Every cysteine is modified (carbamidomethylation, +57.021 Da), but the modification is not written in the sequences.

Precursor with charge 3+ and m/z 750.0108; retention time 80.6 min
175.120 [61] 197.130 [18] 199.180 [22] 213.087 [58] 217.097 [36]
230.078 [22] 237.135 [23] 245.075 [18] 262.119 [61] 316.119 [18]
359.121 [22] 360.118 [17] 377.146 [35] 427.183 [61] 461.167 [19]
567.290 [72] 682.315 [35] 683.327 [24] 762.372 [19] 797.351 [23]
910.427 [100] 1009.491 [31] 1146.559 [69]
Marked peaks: 175.12 [y1], 213.09 [PD internal], 230.08 [ND internal], 237.14 [VH internal], 245.08 [DE internal], 262.12 [b2], 359.12 [NDE internal], 360.12 [b3-NH3], 377.15 [b3], 427.18 [PDVD internal], 567.29 [y5], 682.32 [y6], 797.35 [y7], 910.43 [y8], 1009.49 [y9], 1146.56 [y10]
Leading candidate: FNDEAPDVDVHVLDDFSTGR
How sure: 0.90
Elemental formula: C97H142N26O36
Explained intensity: 82%
Cleavages seen: 9 of 19
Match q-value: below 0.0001
Neutral mass: 2247.011 Da

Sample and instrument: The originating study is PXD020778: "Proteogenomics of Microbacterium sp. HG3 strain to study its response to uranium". This one is from Microbacterium sp. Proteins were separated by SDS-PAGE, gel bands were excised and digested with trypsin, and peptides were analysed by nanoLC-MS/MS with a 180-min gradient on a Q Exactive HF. Proteins were cut into peptides with trypsin. Which instrument? Q Exactive HF.